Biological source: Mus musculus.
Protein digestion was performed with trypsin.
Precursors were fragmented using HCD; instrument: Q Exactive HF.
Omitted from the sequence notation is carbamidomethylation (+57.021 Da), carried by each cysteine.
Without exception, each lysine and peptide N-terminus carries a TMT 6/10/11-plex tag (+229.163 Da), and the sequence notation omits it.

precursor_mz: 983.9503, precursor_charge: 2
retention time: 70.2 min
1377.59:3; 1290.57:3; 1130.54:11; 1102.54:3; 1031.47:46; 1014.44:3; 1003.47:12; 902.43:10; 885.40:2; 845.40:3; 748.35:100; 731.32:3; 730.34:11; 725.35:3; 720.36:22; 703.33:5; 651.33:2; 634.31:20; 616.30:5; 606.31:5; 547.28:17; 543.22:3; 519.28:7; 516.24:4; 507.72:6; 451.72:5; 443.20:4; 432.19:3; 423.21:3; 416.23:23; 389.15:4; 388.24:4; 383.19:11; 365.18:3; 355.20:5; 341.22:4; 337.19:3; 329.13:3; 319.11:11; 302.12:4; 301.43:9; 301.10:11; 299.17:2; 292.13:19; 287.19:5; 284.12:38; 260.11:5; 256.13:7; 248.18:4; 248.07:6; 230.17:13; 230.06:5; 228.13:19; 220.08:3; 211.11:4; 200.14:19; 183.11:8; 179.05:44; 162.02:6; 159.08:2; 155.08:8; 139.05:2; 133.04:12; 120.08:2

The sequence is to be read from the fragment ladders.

The precursor has m/z 983.9503 and charge 2+, which gives a neutral mass of 1965.886 Da.

Beginning at a proton (1.007), read the b ions from the N-terminus:
b1 287.19: +286.18 = G with the terminal +229.16
b2 416.23: +129.04 = E
b3 547.28: +131.05 = M
b4 634.31: +87.03 = S
b5 748.35: +114.04 = N
b6 845.40: +97.05 = P
b7 902.43: +57.03 = G
b8 1031.47: +129.04 = E
b9 1130.54: +99.07 = V
b10 1290.57: +160.03 = C(+57.02)
b11 1377.59: +87.02 = S
(MH+ - H2O) less the final b ion: 571.29 = a gap, left open

The steps fix GEMSNPGEVCS[571.29], where a mass stands for residues that they leave open.

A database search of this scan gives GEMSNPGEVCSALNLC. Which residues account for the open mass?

The gap of 571.29 is ALNLC[Carbamidomethyl], calculated 571.279.
Its calculated mass is 1965.880 Da, and the precursor gives 1965.886.

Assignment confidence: 99%
Assigned peaks: 179.05 is y1; 292.13 is y2; 287.19 is b1; 416.23 is b2; 547.28 is b3; 634.31 is b4; 748.35 is b5; 845.40 is b6; 902.43 is b7; 1031.47 is b8; 1130.54 is b9; 1290.57 is b10; 1377.59 is b11; 389.15 is y3-NH3; 616.30 is b4-H2O; 730.34 is b5-H2O; 731.32 is b5-NH3; 885.40 is b7-NH3; 1014.44 is b8-NH3; 388.24 is a2; 519.28 is a3; 606.31 is a4; 720.36 is a5; 1003.47 is a8; 1102.54 is a9; 155.08 is int. PG; 159.08 is int. SA; 200.14 is int. LN-CO; 220.08 is int. CS-CO; 228.13 is int. LN; 230.06 is int. CS-H2O; 248.07 is int. CS; 260.11 is int. VC; 284.12 is int. PGE; 299.17 is int. ALN; 301.10 is int. CSA-H2O; 319.11 is int. CSA; 341.22 is int. LNL; 383.19 is int. PGEV; 432.19 is int. CSAL; 543.22 is int. PGEVC; 133.04 is imm. C(cam); 230.17 is cleaved tag